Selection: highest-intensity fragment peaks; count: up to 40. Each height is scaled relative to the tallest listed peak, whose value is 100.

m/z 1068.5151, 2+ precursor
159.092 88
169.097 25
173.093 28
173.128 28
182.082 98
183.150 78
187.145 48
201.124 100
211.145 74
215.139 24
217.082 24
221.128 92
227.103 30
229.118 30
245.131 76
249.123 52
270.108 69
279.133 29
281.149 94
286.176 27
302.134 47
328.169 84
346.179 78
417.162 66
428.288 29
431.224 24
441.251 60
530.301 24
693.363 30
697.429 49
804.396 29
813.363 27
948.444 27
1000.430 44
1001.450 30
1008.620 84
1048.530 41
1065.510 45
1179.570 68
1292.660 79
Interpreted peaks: 182.082 y1; 281.149 y2; 328.169 b3-H2O; 1292.660 b12; 346.179 b3; 245.131 b2; 1179.570 b11; 417.162 internal-DTAE; 441.251 b4-H2O; 302.134 internal-TAE; 693.363 b6; 804.396 b7-H2O; 286.176 internal-TIA; 948.444 b9-H2O; 530.301 b5
Sequences that fit: {"LMTIAYESGVNLFDTAEVY": "99%"}
Calculated mass: 2135.0133 Da
Explained intensity: 43%
Backbone bonds with an ion: 8 of 18
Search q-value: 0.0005
Source protein: Voltage-gated potassium channel subunit beta-1 (Kcnab1, P63143)
Species: Mus musculus
Neutral mass: 2135.016 Da
Residues the ladder does not order: L1-M2, I4-A5, E7-N11, F13-E17

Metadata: Organism(s): Mus musculus. Recorded for this sample: material: brain. Digestion protease: trypsin. Which instrument? Q Exactive.